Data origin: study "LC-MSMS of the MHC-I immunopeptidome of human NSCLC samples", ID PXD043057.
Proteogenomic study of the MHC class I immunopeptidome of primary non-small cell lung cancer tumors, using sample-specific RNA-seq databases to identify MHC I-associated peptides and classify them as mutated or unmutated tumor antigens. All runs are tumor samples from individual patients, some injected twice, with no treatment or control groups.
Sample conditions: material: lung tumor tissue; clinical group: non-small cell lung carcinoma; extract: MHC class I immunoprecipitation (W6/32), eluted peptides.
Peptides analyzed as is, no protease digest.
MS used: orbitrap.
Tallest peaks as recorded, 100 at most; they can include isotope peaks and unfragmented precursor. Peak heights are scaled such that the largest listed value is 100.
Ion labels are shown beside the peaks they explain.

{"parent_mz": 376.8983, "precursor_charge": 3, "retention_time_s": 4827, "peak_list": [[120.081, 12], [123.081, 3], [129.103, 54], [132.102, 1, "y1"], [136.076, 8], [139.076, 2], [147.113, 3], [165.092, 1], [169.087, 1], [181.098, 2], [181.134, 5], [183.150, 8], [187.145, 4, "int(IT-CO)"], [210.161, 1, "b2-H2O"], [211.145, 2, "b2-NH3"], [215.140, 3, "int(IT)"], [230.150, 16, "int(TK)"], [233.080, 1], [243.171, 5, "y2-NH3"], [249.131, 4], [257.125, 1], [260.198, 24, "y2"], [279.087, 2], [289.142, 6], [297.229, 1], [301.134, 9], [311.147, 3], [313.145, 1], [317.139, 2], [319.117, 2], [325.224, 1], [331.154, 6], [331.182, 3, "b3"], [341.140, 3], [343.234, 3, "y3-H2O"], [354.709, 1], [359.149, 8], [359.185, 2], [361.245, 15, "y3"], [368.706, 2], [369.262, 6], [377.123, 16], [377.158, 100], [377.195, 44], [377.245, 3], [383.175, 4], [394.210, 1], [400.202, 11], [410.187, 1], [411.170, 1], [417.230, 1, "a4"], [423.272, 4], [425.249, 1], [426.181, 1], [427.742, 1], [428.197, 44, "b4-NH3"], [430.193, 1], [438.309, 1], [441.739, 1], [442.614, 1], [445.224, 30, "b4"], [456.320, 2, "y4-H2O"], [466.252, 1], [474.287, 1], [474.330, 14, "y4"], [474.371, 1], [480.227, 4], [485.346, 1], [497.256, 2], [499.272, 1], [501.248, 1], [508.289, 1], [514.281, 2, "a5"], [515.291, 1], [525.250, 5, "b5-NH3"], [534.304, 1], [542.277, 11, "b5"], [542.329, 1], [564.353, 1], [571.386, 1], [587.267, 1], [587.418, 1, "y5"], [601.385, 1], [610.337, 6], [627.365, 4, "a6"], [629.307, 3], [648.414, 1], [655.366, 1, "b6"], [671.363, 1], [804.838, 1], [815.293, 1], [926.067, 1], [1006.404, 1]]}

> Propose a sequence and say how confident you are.
KVCNPIITKL
Estimated confidence: 0.99

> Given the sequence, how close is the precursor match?
Using the theoretical m/z of 376.8985, one obtains an error of -0.5 ppm.

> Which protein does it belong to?
Heat shock cognate 71 kDa protein (HSPA8, P11142), residues 601 to 610.

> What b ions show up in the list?
b3, b4, b5 and b6.